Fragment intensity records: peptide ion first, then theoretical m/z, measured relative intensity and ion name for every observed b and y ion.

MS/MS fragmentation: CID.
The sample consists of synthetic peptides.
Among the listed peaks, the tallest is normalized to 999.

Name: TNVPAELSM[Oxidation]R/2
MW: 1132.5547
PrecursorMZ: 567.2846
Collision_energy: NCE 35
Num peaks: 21
175.119 3 y1
216.098 261 b2
315.166 285 b3
322.154 9 y2
326.160 1 y5^2
361.679 1 y6^2
409.186 45 y3
410.205 88 y7^2
412.219 5 b4
459.739 108 y8^2
483.256 10 b5
516.761 2 y9^2
522.270 31 y4
612.299 18 b6
651.313 16 y5
722.350 23 y6
725.383 32 b7
812.415 6 b8
819.403 999 y7
918.471 80 y8
959.450 7 b9

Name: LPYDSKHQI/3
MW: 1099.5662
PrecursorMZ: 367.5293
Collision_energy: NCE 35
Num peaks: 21
132.102 11 y1
199.113 1 y3^2
211.144 14 b2
260.160 8 y2
263.161 3 y4^2
306.677 511 y5^2
364.190 1 y6^2
374.207 1 b3
397.219 8 y3
421.214 6 b7^2
445.722 84 y7^2
485.243 50 b8^2
489.234 179 b4
494.248 999 y8^2
525.314 1 y4
576.266 1 b5
612.346 4 y5
704.361 1 b6
727.373 7 y6
841.420 1 b7
890.437 1 y7

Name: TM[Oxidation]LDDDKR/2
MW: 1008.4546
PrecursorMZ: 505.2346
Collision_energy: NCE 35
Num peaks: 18
175.119 578 y1
249.090 174 b2
267.138 73 y4^2
303.214 999 y2
324.651 14 y5^2
362.174 118 b3
381.193 104 y6^2
418.179 267 b7^2
418.241 267 y3
454.711 89 y7^2
477.201 184 b4
533.268 141 y4
592.228 82 b5
648.295 312 y5
707.255 474 b6
761.379 671 y6
835.350 923 b7
908.414 6 y7

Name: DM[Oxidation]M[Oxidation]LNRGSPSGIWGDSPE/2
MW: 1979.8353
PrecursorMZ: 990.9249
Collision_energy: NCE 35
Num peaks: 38
332.145 76 y3
410.105 18 b3
447.172 23 y4
504.194 62 y5
523.189 24 b4
561.239 10 b10^2
637.232 35 b5
646.292 27 b12^2
690.273 650 y6
739.332 86 b13^2
767.842 64 b14^2
786.376 25 y15^2
793.333 139 b6
803.357 58 y7
825.356 151 b15^2
850.355 137 b7
859.894 187 y16^2
860.378 273 y8
868.872 253 b16^2
917.398 128 b17^2
933.411 270 y17^2
937.387 999 b8
947.411 96 y9
1034.439 18 b9
1044.463 809 y10
1121.471 201 b10
1131.495 78 y11
1178.493 55 b11
1188.517 106 y12
1291.577 984 b12
1344.618 68 y13
1458.661 42 y14
1477.656 419 b13
1534.678 67 b14
1571.745 17 y15
1649.705 174 b15
1718.780 45 y16
1736.737 331 b16

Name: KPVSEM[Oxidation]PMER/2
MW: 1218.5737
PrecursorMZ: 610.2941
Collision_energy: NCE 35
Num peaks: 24
175.119 104 y1
226.155 117 b2
304.162 70 y2
325.223 95 b3
340.149 62 y5^2
393.197 21 b7^2
404.670 90 y6^2
412.255 66 b4
435.202 13 y3
448.186 65 y7^2
458.717 40 b8^2
523.238 145 b9^2
532.255 599 y4
541.298 110 b5
546.247 999 y9^2
679.290 335 y5
688.333 507 b6
785.386 27 b7
808.333 81 y6
895.365 712 y7
916.427 88 b8
994.433 201 y8
1045.469 307 b9
1091.486 459 y9

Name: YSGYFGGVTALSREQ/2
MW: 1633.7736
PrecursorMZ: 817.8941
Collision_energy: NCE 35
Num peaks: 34
251.103 18 b2
276.119 18 y2
308.124 53 b3
432.220 142 y3
452.248 3 y8^2
471.187 61 b4
509.270 7 y10^2
519.252 550 y4
582.804 45 y11^2
618.256 136 b5
632.336 487 y5
664.336 49 y12^2
675.277 75 b6
680.338 81 b13^2
692.846 52 y13^2
703.373 390 y6
732.299 59 b7
736.362 87 y14^2
744.859 279 b14^2
804.421 593 y7
831.367 131 b8
903.489 161 y8
932.415 88 b9
960.511 257 y9
1003.452 146 b10
1017.532 999 y10
1116.536 209 b11
1164.601 632 y11
1203.568 53 b12
1327.664 26 y12
1359.669 117 b13
1384.686 46 y13
1471.718 10 y14
1488.712 101 b14

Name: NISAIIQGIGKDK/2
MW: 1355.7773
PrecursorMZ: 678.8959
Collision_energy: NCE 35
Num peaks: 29
228.134 173 b2
262.140 94 y2
309.184 5 y6^2
315.166 33 b3
386.203 100 b4
390.235 48 y3
447.256 262 y4
486.298 21 y9^2
499.287 197 b5
521.816 53 y10^2
548.330 6 b11^2
560.340 42 y5
565.332 999 y11^2
605.843 2 b12^2
612.372 85 b6
617.362 417 y6
621.874 129 y12^2
740.430 66 b7
745.420 230 y7
797.452 69 b8
858.504 671 y8
910.536 85 b9
967.557 30 b10
971.588 394 y9
1042.625 285 y10
1095.652 27 b11
1129.658 814 y11
1210.679 121 b12
1242.742 5 y12